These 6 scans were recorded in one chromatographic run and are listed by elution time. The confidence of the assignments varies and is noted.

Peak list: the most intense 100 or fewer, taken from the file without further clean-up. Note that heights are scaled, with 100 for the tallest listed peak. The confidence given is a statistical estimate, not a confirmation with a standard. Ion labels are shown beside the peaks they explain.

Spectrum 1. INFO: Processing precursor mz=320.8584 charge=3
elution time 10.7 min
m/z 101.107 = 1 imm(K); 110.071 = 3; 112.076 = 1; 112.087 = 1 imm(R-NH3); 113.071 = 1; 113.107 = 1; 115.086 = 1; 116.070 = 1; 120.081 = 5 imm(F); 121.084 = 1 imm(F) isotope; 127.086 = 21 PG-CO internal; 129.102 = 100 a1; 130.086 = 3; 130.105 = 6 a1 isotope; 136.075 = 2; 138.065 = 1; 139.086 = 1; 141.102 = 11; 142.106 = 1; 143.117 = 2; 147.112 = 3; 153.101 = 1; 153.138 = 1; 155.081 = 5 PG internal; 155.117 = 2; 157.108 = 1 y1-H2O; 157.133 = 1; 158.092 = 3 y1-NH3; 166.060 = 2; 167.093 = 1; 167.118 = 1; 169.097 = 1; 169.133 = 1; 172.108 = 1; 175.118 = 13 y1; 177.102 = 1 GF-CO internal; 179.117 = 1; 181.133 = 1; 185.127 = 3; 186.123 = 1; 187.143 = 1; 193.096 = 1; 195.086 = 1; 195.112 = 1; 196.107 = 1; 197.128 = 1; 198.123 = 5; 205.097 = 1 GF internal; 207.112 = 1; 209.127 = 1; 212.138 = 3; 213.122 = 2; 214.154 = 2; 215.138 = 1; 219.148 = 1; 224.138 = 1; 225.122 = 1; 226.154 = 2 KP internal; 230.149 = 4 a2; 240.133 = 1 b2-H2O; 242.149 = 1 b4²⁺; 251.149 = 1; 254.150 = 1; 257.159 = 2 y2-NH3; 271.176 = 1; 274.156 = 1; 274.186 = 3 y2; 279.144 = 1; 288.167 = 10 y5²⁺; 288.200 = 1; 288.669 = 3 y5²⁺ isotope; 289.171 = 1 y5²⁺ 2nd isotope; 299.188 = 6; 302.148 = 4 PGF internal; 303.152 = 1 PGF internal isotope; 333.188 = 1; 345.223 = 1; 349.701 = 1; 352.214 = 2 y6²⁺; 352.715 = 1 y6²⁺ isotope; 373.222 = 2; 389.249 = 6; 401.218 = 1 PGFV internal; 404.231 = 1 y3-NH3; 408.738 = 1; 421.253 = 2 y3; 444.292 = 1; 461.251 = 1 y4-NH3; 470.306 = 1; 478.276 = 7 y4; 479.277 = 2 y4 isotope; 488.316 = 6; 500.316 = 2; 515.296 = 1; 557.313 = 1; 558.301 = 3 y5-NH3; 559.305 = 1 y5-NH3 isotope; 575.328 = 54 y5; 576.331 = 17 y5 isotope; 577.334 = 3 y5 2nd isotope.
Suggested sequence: [Carbamidomethyl]-VTKPGFVR
Est. probability: 70%
Other contenders: something else [30%]
Measured neutral mass: 959.553 Da

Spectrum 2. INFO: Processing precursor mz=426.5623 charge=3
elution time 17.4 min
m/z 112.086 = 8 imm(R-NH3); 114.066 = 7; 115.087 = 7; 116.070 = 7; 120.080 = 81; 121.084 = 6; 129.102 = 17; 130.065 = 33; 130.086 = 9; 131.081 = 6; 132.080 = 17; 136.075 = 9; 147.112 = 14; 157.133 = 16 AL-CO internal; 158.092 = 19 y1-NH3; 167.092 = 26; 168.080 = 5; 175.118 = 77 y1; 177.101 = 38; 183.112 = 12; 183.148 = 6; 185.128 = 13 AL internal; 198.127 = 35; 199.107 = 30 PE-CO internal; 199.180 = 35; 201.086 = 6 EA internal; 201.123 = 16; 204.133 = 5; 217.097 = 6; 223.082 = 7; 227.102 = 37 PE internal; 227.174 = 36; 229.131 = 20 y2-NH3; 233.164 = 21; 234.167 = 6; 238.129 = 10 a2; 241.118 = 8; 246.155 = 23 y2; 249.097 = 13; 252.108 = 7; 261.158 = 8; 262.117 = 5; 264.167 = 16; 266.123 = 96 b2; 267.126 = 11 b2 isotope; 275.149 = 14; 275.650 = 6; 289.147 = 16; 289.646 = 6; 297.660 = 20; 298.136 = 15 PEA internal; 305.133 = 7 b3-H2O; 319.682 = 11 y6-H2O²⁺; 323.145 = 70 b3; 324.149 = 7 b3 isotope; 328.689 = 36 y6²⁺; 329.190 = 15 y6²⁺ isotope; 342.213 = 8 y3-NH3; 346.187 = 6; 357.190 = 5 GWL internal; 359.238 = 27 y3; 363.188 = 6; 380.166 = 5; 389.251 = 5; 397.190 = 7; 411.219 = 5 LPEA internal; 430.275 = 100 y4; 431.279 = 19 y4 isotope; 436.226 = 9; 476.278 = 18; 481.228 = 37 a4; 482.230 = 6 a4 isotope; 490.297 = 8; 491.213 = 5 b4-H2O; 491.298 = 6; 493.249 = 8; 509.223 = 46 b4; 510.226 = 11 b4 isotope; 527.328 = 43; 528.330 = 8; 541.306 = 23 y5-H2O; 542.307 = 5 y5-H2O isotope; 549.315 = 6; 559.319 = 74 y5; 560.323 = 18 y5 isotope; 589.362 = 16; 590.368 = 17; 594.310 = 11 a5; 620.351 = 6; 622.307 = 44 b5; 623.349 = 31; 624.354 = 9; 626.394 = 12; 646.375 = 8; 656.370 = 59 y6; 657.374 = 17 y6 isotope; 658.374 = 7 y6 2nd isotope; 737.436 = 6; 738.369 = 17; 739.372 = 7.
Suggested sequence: [Carbamidomethyl]-AHGWLPEALAR
Est. probability: 45%
Other contenders: AH[Carbamidomethyl]GWLPEALAR [25%]; something else [30%]
Localization is not certain.
Measured neutral mass: 1276.665 Da

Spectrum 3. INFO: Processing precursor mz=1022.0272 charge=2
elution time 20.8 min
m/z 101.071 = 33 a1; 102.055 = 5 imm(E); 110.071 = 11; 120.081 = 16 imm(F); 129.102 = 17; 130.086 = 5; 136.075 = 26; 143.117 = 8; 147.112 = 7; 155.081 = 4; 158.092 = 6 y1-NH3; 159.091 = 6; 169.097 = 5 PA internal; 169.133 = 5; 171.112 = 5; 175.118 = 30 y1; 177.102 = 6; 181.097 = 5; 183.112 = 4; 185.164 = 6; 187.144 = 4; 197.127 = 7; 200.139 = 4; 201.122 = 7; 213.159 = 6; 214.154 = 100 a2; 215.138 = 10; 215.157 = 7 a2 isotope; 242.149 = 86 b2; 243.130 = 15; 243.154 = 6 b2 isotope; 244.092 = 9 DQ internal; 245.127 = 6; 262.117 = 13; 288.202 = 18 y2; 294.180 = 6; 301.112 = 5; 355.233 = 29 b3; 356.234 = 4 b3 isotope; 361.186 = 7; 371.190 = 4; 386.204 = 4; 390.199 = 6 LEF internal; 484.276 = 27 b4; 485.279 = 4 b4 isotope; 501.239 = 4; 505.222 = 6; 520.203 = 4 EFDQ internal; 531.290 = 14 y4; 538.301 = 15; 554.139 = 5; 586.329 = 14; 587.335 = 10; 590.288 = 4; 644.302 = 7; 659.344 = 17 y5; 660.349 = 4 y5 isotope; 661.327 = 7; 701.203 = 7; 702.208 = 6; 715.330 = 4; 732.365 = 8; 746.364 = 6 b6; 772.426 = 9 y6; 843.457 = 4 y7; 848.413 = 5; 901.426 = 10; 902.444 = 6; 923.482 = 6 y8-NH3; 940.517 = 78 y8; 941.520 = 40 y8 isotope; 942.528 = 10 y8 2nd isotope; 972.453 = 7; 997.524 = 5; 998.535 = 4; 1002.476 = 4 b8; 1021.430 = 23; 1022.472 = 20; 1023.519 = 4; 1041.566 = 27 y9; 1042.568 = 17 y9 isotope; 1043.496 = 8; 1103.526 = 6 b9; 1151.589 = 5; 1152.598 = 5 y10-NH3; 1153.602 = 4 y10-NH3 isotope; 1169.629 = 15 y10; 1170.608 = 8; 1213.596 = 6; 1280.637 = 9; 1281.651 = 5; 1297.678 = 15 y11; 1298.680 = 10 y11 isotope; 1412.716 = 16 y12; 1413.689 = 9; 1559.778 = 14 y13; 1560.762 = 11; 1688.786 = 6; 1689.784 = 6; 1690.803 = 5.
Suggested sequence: [Carbamidomethyl]-ALLEFDQQTPALQNEIR
Est. probability: 85%
Other contenders: something else [15%]
PTMs: carbamidomethylation on the N-terminus
Backbone bonds with an ion: 14 of 16
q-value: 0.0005
Measured neutral mass: 2042.040 Da
Order taken from the database: A1-L2, N14-E15

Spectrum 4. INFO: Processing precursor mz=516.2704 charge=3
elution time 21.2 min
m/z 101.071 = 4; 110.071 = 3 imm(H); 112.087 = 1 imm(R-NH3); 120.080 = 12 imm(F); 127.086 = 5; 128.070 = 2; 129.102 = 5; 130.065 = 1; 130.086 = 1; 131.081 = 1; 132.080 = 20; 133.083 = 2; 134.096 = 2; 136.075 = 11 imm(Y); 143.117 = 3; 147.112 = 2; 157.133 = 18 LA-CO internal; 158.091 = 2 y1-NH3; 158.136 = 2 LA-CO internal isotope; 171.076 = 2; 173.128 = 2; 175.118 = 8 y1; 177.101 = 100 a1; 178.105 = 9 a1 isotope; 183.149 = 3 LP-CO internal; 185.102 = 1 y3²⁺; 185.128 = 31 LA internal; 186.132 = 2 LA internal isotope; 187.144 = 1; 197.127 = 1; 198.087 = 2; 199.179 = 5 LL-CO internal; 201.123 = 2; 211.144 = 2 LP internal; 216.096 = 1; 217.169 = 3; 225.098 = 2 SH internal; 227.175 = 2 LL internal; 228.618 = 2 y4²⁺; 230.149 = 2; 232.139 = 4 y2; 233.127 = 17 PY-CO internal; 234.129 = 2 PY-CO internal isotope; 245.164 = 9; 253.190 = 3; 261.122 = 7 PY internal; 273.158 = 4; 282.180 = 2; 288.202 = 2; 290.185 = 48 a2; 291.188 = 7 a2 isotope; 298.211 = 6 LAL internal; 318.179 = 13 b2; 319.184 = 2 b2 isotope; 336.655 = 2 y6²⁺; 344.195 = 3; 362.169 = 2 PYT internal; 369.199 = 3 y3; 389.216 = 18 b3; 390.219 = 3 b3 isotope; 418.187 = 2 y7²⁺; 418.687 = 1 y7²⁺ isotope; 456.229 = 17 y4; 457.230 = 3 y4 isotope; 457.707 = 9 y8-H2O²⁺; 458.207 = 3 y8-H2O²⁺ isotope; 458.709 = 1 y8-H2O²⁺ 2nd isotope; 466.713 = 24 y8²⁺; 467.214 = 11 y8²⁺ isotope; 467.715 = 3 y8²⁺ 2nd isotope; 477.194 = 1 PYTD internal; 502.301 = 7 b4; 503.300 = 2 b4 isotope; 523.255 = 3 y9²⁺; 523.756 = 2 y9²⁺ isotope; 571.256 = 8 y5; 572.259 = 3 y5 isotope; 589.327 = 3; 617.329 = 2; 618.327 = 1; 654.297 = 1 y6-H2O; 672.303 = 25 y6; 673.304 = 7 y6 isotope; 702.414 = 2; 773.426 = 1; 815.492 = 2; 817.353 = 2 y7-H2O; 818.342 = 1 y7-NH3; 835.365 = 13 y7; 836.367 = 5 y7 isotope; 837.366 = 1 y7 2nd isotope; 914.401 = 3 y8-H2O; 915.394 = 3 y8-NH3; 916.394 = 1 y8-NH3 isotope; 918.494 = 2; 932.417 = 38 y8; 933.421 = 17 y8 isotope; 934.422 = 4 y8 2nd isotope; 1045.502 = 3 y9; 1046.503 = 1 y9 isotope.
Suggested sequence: [Carbamidomethyl]-FLALLPYTDSHGR
Est. probability: 75%
Other contenders: something else [25%]
Measured neutral mass: 1545.789 Da

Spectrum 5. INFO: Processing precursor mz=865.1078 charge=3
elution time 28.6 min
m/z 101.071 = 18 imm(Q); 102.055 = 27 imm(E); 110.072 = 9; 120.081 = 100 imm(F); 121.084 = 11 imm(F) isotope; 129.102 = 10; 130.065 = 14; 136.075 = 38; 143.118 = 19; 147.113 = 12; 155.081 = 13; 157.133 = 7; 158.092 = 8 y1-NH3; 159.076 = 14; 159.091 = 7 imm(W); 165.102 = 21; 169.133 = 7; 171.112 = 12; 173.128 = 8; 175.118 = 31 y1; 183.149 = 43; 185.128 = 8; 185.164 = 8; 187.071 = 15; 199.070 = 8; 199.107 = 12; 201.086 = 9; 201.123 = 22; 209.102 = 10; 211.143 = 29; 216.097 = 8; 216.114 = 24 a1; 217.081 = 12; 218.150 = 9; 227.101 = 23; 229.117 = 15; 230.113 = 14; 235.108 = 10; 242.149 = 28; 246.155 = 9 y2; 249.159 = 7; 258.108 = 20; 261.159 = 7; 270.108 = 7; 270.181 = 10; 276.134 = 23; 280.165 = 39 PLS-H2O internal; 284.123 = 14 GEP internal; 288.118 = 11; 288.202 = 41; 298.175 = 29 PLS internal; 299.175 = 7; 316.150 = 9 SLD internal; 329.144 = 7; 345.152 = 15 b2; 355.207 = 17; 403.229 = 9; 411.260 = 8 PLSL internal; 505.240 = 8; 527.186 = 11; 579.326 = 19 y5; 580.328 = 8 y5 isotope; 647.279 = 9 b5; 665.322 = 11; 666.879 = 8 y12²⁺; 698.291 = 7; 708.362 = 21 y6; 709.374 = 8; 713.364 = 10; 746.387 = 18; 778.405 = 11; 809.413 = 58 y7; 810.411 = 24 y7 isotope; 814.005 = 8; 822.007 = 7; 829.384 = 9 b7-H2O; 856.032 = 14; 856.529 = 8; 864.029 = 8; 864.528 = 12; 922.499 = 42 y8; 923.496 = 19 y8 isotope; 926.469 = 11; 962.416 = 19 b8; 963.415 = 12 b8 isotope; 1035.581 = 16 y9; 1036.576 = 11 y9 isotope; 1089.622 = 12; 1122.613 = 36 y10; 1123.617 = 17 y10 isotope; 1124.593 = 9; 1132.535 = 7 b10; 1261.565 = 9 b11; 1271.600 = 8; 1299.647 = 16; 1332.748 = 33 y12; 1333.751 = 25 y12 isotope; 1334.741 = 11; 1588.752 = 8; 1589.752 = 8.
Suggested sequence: [Carbamidomethyl]-WTSQSSLDLGEPLSLITESVFAR
Est. probability: 70%
Other contenders: something else [30%]
Measured neutral mass: 2592.302 Da

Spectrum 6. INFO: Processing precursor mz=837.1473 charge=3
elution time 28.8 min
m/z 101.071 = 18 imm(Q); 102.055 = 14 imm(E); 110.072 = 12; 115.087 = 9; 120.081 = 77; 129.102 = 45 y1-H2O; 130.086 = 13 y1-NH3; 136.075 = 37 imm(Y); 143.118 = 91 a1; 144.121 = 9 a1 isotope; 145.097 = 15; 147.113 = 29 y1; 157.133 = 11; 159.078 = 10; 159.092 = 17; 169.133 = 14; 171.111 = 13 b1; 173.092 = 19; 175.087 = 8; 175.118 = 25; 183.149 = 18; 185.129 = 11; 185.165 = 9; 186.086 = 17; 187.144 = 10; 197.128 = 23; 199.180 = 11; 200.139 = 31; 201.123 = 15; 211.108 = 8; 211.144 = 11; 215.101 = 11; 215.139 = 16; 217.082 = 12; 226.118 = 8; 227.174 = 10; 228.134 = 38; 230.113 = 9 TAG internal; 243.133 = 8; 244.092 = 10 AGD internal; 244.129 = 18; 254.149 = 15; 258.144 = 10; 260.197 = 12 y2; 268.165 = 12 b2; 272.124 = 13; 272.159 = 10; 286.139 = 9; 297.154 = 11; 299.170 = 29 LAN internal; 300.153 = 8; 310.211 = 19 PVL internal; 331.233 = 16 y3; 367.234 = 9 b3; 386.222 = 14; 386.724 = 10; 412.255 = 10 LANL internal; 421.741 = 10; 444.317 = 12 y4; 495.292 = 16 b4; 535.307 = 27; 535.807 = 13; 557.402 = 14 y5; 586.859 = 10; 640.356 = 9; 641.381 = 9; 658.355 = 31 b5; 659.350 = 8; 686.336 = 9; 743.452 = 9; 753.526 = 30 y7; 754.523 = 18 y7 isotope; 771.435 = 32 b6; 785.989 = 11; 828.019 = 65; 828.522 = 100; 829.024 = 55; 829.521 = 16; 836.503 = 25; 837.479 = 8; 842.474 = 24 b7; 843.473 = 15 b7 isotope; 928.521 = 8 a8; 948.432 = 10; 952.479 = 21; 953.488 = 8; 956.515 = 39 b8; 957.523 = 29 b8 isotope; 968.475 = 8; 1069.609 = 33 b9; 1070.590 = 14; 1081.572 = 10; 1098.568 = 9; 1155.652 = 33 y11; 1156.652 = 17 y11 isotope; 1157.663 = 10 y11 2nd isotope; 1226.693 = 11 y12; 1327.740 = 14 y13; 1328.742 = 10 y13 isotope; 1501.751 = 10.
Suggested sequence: [Carbamidomethyl]-IPVQYLANLLTAGDTEPVLLALK
Est. probability: 85%
Other contenders: something else [15%]
PTMs: carbamidomethylation on the N-terminus
Backbone bonds with an ion: 18 of 22
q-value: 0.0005
Measured neutral mass: 2508.420 Da
Order taken from the database: G13-E16, P17-V18

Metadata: Digested with trypsin. Fragment spectra were generated by HCD and measured on Q Exactive HF.